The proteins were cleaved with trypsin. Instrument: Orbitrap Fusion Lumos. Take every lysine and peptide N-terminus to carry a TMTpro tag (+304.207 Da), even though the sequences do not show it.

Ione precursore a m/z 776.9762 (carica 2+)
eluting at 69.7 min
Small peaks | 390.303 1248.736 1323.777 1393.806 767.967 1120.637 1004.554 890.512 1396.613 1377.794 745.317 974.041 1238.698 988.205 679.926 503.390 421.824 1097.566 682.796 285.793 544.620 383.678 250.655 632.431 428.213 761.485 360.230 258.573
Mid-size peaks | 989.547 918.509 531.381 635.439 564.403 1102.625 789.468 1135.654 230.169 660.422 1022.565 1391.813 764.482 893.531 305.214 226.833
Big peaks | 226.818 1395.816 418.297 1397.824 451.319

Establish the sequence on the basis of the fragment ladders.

The precursor at m/z 776.9762 with charge 2+ has a neutral mass of 1551.938 Da.

y ions: C-terminus first, starting mass water plus a proton (19.018):
y1 451.319: +432.301 = K(+304.21)
y2 564.403: +113.084 = L/I
y3 635.439: +71.036 = A
y4 764.482: +129.043 = E
y5 893.531: +129.049 = E
y6 1022.565: +129.034 = E
y7 1135.654: +113.089 = L/I
What is left from the last y ion to MH+: 417.29 = L/I with the terminal +304.21

The b ions, taken from the N-terminus, build up from a proton (1.007):
b1 418.297: +417.290 = L/I with the terminal +304.21
b2 531.381: +113.084 = L/I
b3 660.422: +129.041 = E
b4 789.468: +129.046 = E
b5 918.509: +129.041 = E
b6 989.547: +71.038 = A
b7 1102.625: +113.078 = L/I
The last b ion falls 432.31 short of MH+ minus water, which corresponds to K(+304.21)

It matches LIEEEALK, which is 1551.937 Da by calculation. The masses do not tell L from I, so that choice is not read from the ladders.

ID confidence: 99%
Identified fragments: [(305.214, "intact tag"), (390.303, "a1"), (418.297, "b1"), (451.319, "y1"), (503.390, "a2"), (531.381, "b2"), (564.403, "y2"), (632.431, "a3"), (635.439, "y3"), (660.422, "b3"), (764.482, "y4"), (767.967, "parent-H2O 2+"), (789.468, "b4"), (890.512, "a5"), (893.531, "y5"), (918.509, "b5"), (989.547, "b6"), (1004.554, "y6-H2O"), (1022.565, "y6"), (1102.625, "b7"), (1135.654, "y7")]